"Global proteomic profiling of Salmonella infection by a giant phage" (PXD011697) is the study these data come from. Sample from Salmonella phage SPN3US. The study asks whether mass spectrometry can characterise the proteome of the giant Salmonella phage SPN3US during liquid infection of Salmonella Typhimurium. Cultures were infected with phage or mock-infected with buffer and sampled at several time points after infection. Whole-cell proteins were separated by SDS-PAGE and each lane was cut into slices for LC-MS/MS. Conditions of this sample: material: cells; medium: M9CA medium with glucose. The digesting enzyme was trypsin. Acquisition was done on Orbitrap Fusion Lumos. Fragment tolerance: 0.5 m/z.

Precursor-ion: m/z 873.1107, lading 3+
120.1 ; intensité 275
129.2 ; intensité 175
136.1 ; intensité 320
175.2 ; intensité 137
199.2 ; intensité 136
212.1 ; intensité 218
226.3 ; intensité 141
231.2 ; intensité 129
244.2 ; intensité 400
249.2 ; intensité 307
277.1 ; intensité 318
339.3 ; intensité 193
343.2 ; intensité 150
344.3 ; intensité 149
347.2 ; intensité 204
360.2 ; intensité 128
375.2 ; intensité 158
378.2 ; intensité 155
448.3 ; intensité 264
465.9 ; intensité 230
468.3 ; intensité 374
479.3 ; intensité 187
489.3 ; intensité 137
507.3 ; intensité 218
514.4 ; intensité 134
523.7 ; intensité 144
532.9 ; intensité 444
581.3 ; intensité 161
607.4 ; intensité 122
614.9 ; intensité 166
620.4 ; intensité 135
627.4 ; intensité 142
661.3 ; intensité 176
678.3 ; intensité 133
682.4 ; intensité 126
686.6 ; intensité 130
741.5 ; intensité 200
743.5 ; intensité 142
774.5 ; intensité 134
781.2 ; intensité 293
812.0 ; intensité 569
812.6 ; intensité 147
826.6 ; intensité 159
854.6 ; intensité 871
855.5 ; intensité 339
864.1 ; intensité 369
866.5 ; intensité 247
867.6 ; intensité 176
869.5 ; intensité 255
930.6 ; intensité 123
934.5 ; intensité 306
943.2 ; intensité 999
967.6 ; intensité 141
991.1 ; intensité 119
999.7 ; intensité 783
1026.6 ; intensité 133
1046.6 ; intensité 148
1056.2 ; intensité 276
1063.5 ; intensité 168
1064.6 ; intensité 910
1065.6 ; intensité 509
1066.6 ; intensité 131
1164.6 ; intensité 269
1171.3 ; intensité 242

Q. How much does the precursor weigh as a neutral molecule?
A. 2616.310 Da [(m/z − 1.00728) × 3].

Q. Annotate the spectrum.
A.
ion	m/z
imm. F	120.1
y_1	175.2
a_2	249.2
b_2	277.1
b_3-H2O	360.2
b_3	378.2
y_7++	465.9
b_4	507.3
b_5	620.4
y_12++	743.5
y_13++	812.0
y_14++	869.5
y_7	930.6
y_15++	943.2
y_16++	999.7
y_17++	1056.2
y_19++	1171.3

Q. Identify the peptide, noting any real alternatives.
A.
1. FETEIIFDHINNVDLQNRPFR [confident]

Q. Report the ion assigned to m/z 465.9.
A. Identity of m/z 465.9: y_7++ - the last 7 residues (LQNRPFR), charge 2+.

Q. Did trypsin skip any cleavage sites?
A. None were missed.

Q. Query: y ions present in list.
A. y1, y7, y12, y13, y14, y15, y16, y17 and y19.